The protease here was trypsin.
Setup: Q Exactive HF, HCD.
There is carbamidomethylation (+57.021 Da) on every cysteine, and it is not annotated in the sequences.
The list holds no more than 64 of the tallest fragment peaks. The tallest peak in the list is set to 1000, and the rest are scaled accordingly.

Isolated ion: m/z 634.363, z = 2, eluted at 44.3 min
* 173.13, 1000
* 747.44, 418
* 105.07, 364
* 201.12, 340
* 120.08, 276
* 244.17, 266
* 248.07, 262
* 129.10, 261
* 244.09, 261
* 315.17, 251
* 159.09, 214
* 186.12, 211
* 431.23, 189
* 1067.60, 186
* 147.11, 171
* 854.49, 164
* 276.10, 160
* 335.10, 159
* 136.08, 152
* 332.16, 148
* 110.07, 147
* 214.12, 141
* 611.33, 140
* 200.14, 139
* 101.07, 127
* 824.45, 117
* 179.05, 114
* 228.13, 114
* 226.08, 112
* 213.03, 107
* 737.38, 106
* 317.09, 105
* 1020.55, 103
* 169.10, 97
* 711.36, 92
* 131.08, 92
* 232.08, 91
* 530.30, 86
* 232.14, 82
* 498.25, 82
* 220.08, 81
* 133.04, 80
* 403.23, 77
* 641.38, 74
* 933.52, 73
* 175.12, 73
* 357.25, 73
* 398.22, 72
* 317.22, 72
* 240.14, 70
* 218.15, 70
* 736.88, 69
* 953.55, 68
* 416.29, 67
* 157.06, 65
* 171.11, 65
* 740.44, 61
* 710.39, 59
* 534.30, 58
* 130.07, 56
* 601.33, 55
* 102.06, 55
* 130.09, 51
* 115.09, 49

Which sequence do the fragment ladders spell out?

Precursor neutral mass is 1266.711 Da (m/z 634.363, charge state 2+).

y series | from C-terminus | start H2O + H+ (19.018):
y1 147.11: +128.09 = K
y2 244.17: +97.06 = P
y3 357.25: +113.08 = L/I
y5 641.38: +284.13 = perhaps F + H (order unknown)
y6 740.44: +99.06 = V
y7 854.49: +114.05 = N
y8 953.55: +99.06 = V
y9 1067.60: +114.05 = N
Beyond the last y ion, up to the whole peptide (MH+): 200.12 = perhaps L/I + S, or T + V (order unknown)

Start at 1.007 (a proton) and follow the b series from the N-terminus:
b2 201.12: +200.11 = perhaps L/I + S, or T + V (order unknown)
b3 315.17: +114.05 = N

Partial sequence: [gap 200.11]NVNV[gap 284.13]LPK. Leu and Ile weigh the same, so both are written L.

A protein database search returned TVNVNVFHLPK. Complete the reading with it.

The gap of 200.11 is TV, calculated 200.116.
The gap of 284.13 is FH, calculated 284.127.
The whole peptide comes to 1266.708 Da, against 1266.711 measured.

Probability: 99%
Explained peaks: H immonium = 110.07 | F immonium = 120.08 | y1-H2O = 129.10 | y1-NH3 = 130.09 | y1 = 147.11 | a2 = 173.13 | b2 = 201.12 | y2 = 244.17 | b3 = 315.17 | y3 = 357.25 | internal FHL = 398.22 | internal NVFH = 498.25 | y9 2+ = 534.30 | y5 = 641.38 | y6 = 740.44 | y7 = 854.49 | y8 = 953.55 | y9 = 1067.60